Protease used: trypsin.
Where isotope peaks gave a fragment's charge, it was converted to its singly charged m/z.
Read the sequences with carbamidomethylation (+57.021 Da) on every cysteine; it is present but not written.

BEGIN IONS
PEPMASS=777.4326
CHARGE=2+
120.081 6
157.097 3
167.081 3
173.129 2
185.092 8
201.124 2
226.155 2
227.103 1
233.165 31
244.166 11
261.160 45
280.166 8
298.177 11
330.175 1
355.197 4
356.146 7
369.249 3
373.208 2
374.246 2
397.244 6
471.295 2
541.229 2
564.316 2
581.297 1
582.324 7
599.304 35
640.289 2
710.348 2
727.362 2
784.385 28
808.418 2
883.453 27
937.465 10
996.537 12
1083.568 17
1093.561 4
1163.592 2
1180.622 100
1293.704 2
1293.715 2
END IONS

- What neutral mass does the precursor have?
  1552.851 Da, calculated as (m/z − 1.00728) × 2.

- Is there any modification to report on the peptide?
  No.

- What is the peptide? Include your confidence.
  1. FLIPSIVGQPEEPK [firm]

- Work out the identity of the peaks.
  immonium F 120.081; VG internal 157.097; PS-H2O internal 167.081; SI-CO internal 173.129; PS internal 185.092; SI internal 201.124; y2-H2O 226.155; PE internal 227.103; a2 233.165; y2 244.166; b2 261.160; IPS-H2O internal 280.166; IPS internal 298.177; y3-H2O 355.197; PEE internal 356.146; y3 373.208; b3 374.246; PSIV internal 397.244; b4 471.295; y5-H2O 581.297; PSIVGQ internal 582.324; y5 599.304; y6 727.362; y7 784.385; y8 883.453; y9 996.537; y10 1083.568; y11-NH3 1163.592; y11 1180.622; y12 1293.704

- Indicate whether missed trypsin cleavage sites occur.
  None.

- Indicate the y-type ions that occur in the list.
  y2, y3, y5, y6, y7, y8, y9, y10, y11 and y12.

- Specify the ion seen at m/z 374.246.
  The m/z 374.246 peak is b3, meaning the first 3 residues (FLI), charge 1+.